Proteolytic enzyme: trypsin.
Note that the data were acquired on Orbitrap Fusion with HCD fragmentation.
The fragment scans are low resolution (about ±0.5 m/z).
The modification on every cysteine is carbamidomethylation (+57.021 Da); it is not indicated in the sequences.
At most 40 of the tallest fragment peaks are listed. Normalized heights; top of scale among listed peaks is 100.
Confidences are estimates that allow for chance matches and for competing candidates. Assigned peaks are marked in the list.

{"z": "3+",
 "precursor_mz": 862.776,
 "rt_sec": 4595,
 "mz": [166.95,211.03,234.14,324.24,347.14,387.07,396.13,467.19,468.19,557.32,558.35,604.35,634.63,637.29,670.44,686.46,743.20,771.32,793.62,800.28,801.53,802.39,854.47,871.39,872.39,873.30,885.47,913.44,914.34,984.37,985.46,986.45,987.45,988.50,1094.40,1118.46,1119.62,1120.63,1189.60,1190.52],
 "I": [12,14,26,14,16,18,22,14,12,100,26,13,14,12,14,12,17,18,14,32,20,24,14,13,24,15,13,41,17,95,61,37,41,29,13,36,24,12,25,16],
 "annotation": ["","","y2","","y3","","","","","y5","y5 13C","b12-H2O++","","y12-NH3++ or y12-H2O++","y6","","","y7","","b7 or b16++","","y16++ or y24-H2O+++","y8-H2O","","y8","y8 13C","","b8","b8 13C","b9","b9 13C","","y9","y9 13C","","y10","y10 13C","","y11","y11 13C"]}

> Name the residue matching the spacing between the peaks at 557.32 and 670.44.
The peaks are 113.12 apart, matching leucine or isoleucine (L/I) with residue mass 113.08.

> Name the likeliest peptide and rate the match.
YIGHEEAIAPSGATAMDTTLPIISK, confident, 99%